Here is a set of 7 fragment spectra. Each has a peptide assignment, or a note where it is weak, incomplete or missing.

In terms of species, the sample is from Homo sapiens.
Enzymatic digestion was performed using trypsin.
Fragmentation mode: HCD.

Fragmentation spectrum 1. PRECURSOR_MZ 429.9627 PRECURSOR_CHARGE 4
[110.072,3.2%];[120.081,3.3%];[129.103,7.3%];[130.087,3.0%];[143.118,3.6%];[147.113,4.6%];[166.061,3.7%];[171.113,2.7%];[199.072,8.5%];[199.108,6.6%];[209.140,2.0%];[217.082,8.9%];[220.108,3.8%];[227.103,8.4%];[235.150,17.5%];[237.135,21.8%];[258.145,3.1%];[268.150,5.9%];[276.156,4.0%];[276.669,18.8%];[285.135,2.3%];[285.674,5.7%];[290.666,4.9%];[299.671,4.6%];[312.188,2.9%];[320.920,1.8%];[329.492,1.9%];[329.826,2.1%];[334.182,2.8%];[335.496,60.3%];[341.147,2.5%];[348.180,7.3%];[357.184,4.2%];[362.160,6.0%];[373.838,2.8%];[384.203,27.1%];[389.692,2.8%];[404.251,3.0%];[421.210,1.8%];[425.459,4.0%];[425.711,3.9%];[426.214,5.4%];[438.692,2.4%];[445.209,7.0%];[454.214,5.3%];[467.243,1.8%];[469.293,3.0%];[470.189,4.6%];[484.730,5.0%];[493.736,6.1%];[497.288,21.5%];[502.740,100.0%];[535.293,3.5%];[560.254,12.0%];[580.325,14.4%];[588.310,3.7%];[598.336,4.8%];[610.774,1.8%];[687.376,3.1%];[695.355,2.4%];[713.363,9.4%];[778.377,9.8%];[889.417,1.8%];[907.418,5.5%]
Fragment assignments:
147.113  y1 +K
276.156  y2 +E
404.251  y3 +K
535.293  y4 +M
268.150  y4²⁺
778.377  y6 +NE
389.692  y6²⁺
907.418  y7 +E
454.214  y7²⁺
502.740  y8²⁺ +P
335.496  y8³⁺
560.254  y9²⁺ +D
373.838  y9³⁺
610.774  y10²⁺ +T
237.135  b2 +VH
384.203  b3 +F
497.288  b4 +L
598.336  b5 +T
299.671  b5²⁺
713.363  b6 +D
357.184  b6²⁺
129.103  y1-H2O
130.087  y1-NH3
258.145  y2-H2O
889.417  y7-H2O
493.736  y8-H2O²⁺
580.325  b5-H2O
290.666  b5-H2O²⁺
695.355  b6-H2O
348.180  b6-H2O²⁺
209.140  a2
469.293  a4
425.459  precursor-H2O⁴⁺
199.072  int TD-H2O
199.108  int PE-CO
217.082  int TD
227.103  int PE
285.135  int HF
341.147  int PEN
470.189  int PENE
110.072  imm. H
120.081  imm. F
425.711  precursor-H2O⁴⁺ M+1
Proposed sequence: VHFLTDPENEMKEK
Reliability: confident, 99%
Explained intensity: 80% | Measured neutral mass: 1715.822 Da | Order not shown by the fragments: V1-H2, N9-E10

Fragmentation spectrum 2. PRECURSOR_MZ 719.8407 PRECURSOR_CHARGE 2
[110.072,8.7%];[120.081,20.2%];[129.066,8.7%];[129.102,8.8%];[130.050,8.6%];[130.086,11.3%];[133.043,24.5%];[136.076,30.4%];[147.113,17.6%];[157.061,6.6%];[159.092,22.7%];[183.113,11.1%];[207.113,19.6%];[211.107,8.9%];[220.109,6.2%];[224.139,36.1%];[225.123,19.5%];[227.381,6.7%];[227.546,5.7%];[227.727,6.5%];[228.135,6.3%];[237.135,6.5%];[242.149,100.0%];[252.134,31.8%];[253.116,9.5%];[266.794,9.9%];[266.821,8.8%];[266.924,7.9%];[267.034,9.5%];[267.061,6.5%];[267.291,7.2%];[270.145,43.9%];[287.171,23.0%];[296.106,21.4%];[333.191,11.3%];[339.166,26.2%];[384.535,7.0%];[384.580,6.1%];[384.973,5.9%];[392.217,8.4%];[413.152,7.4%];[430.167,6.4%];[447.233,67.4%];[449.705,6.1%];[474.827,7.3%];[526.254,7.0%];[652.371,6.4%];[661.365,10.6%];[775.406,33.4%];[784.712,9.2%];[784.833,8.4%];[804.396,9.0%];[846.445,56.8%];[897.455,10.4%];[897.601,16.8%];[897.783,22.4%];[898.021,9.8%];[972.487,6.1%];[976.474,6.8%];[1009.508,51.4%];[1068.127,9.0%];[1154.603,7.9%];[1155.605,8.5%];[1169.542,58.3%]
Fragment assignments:
147.113  y1 +K
333.191  y2 +W
447.233  y3 +N
661.365  y5 +TI
775.406  y6 +N
846.445  y7 +A
1009.508  y8 +Y
1169.542  y9 +C[+57.0215]
157.061  b1 +[+42.0106]-N
270.145  b2 +L
129.102  y1-H2O
130.086  y1-NH3
252.134  b2-H2O
253.116  b2-NH3
413.152  b3-NH3
129.066  a1
242.149  a2
228.135  int IN
133.043  imm. C(cam)
136.076  imm. Y
159.092  imm. W
Proposed sequence: [+42.0106]-NLC[+57.0215]YANTINWK
Reliability: confident, 99%
Explained intensity: 57% | Measured neutral mass: 1437.667 Da | Order not shown by the fragments: T7-I8

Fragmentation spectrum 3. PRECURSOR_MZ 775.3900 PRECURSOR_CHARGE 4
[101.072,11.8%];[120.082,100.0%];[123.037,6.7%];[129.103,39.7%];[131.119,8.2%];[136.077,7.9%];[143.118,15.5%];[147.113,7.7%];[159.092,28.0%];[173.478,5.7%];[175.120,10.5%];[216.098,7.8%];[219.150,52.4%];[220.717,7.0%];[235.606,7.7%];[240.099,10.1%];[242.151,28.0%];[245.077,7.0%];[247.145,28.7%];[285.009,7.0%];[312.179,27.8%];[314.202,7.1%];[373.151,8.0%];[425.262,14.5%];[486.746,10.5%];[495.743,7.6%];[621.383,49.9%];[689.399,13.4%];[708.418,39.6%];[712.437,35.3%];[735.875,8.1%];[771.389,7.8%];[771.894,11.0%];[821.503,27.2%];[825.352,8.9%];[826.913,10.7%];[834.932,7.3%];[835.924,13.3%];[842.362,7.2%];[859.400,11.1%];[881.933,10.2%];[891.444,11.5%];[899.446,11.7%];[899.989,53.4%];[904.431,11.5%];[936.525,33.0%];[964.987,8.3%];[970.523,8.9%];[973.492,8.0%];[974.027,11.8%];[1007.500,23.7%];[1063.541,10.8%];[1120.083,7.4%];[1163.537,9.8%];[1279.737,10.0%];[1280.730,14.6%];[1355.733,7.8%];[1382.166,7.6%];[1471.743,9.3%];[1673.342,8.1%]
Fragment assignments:
175.120  y1 +R
312.179  y2 +H
425.262  y3 +I
621.383  y5 +PV
708.418  y6 +S
821.503  y7 +L
936.525  y8 +D
735.875  y13²⁺
771.389  y14²⁺ +A
899.446  y16²⁺ +QQ
1063.541  y19²⁺ +LSQ
1120.083  y20²⁺ +L
242.151  b2 +LQ
859.400  b7
826.913  y15-NH3²⁺
216.098  int SQ
101.072  imm. Q
120.082  imm. F
159.092  imm. W
771.894  y14²⁺ M+1
Proposed sequence: LQETSNWLLSQQQADGSFQDLSPVIHR at M+1
Reliability: likely, 75%
Could also be: LQETSNWLLSQQQ[+0.9840]ADGSFQDLSPVIHR (unlikely, 5%); something unlisted (unlikely, 20%)
Measured neutral mass: 3097.531 Da (M+1 peak)

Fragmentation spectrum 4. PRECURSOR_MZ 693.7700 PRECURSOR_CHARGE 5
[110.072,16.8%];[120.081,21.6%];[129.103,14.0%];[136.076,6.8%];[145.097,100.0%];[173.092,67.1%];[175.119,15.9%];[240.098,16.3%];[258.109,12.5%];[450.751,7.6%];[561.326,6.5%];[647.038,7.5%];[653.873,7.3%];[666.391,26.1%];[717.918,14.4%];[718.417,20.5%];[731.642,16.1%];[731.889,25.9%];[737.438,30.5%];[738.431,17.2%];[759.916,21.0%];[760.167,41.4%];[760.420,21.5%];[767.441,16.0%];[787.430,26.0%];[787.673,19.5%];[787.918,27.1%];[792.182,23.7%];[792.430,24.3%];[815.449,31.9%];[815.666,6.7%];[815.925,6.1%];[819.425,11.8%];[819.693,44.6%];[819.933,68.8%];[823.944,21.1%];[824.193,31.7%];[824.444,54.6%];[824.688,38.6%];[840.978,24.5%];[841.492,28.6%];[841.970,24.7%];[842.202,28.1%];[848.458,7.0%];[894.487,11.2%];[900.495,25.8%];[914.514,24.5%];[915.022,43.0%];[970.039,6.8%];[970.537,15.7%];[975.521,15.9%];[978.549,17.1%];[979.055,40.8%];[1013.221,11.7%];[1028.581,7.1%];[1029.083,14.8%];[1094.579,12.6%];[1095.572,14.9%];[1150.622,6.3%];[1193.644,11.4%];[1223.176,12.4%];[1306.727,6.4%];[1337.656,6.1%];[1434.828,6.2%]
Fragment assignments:
175.119  y1 +R
666.391  y5
737.438  y6 +A
900.495  y7 +Y
450.751  y7²⁺
1094.579  y9 +GH
1193.644  y10 +V
1306.727  y11 +I
653.873  y11²⁺
1434.828  y12 +K
717.918  y12²⁺
767.441  y13²⁺ +V
840.978  y14²⁺ +F
914.514  y15²⁺ +F
978.549  y16²⁺ +Q
173.092  b2 +TA
970.039  y16-NH3²⁺
145.097  a2
110.072  imm. H
120.081  imm. F
136.076  imm. Y
718.417  y12²⁺ M+1
915.022  y15²⁺ M+1
Proposed sequence: TAEQINEHVSGPFVQFFVKIVGHYASYIKR
Reliability: probable, 90%
Explained intensity: 37% | Measured neutral mass: 3463.814 Da | Order not shown by the fragments: T1-A2, E3-V14, G22-H23, S26-K29

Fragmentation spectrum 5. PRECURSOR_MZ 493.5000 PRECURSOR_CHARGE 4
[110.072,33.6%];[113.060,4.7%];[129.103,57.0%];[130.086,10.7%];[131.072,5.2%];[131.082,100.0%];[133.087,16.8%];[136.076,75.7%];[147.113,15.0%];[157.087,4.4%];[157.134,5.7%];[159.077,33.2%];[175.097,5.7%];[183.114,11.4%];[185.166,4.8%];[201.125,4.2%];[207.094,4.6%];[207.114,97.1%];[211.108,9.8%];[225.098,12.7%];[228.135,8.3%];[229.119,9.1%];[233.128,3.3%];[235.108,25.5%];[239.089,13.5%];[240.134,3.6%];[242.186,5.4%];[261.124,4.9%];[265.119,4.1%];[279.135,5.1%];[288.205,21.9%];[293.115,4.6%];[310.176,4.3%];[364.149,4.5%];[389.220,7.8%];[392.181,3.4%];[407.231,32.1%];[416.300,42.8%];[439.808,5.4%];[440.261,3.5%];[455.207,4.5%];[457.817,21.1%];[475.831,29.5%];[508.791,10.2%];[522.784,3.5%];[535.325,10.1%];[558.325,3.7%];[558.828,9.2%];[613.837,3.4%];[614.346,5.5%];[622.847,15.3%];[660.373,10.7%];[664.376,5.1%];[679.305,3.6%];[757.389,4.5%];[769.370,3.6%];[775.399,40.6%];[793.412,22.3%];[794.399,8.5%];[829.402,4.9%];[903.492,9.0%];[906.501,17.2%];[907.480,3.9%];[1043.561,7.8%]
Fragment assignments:
147.113  y1 +K
310.176  y2 +Y
407.231  y3 +P
535.325  y4 +K
664.376  y5 +E
793.412  y6 +E
906.501  y7 +I
1043.561  y8 +H
159.077  b2 +SA
129.103  y1-H2O
130.086  y1-NH3
389.220  y3-H2O
775.399  y6-H2O
131.082  a2
225.098  int SH
228.135  int LN
233.128  int PY-CO
261.124  int PY
455.207  int HSMV
110.072  imm. H
136.076  imm. Y
Proposed sequence: SALNSHSMVHIEEKPYK at M+1
Reliability: possible, 45%
Could also be: SALN[+0.9840]SHSMVHIEEKPYK (possible, 45%)
A deamidated peptide is hard to tell from a heavier isotope of the unmodified one.
Measured neutral mass: 1969.971 Da (M+1 peak)

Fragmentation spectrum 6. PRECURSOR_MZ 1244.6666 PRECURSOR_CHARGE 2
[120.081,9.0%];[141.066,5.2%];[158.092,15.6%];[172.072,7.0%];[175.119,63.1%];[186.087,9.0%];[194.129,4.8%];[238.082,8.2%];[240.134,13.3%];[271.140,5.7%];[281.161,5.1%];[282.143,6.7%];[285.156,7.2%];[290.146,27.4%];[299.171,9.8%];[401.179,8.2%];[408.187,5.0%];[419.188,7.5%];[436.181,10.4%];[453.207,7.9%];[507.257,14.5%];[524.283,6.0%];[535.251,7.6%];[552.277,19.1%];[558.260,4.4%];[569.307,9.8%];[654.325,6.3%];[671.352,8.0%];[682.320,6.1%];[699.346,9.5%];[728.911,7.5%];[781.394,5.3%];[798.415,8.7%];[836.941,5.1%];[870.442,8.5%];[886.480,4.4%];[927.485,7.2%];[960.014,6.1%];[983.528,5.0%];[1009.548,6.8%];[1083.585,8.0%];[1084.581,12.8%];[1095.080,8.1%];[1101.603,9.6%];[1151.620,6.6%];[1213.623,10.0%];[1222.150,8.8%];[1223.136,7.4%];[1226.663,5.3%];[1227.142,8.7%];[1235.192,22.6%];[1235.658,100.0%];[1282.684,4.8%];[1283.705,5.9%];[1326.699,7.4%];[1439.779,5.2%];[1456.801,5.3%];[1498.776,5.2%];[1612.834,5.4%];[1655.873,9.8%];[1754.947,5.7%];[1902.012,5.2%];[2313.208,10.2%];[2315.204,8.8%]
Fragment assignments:
175.119  y1 +R
290.146  y2 +D
419.188  y3 +E
1101.603  y9
1456.801  y12 +LLE
728.911  y12²⁺
836.941  y14²⁺ +SE
886.480  y15²⁺ +V
960.014  y16²⁺ +F
1009.548  y17²⁺ +V
1095.080  y19²⁺ +GN
1151.620  y20²⁺ +L
186.087  b2 +NA
299.171  b3 +L
569.307  b6 +GNV
2313.208  b21
401.179  y3-H2O
558.260  y4-NH3
671.352  y5-NH3
870.442  y7-NH3
983.528  y8-NH3
1083.585  y9-H2O
1084.581  y9-NH3
1213.623  y10-NH3
1326.699  y11-NH3
1439.779  y12-NH3
281.161  b3-H2O
282.143  b3-NH3
453.207  b5-NH3
552.277  b6-NH3
699.346  b7-NH3
798.415  b8-NH3
158.092  a2
1235.658  precursor-NH3²⁺
172.072  int GN
271.140  int GNV
285.156  int LGN
120.081  imm. F
Proposed sequence: NALGNVFVSELLETLAQLREDR at M+1
Reliability: probable, 90%
Explained intensity: 70% | Measured neutral mass: 2487.319 Da (M+1 peak) | Order not shown by the fragments: N1-A2, G4-N5, S9-E10, L11-E13, T14-R19

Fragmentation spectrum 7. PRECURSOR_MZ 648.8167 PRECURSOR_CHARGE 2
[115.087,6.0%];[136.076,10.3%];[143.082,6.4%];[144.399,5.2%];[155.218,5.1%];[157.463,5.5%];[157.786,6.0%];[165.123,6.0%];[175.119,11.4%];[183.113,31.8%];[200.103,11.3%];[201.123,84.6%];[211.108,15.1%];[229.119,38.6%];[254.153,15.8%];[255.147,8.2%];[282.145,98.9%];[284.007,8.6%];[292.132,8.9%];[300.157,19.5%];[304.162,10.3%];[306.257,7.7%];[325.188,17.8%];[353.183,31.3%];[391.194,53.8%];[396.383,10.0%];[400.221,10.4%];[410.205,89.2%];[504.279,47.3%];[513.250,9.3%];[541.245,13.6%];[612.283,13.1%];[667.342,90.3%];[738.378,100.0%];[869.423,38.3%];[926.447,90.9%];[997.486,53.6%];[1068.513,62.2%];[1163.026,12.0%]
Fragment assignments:
175.119  y1 +R
304.162  y2 +E
391.194  y3 +S
504.279  y4 +L
667.342  y5 +Y
738.378  y6 +A
869.423  y7 +M
926.447  y8 +G
997.486  y9 +A
1068.513  y10 +A
229.119  b2 +Q[+0.9840]V
300.157  b3 +A
211.108  b2-H2O
282.145  b3-H2O
353.183  b4-H2O
410.205  b5-H2O
541.245  b6-H2O
612.283  b7-H2O
201.123  a2
115.087  int AA-CO
143.082  int AA
200.103  int AAG
136.076  imm. Y
Proposed sequence: Q[+0.9840]VAAGMAYLSER
Reliability: confident, 99%
Explained intensity: 86% | Measured neutral mass: 1295.619 Da | Order not shown by the fragments: Q1-V2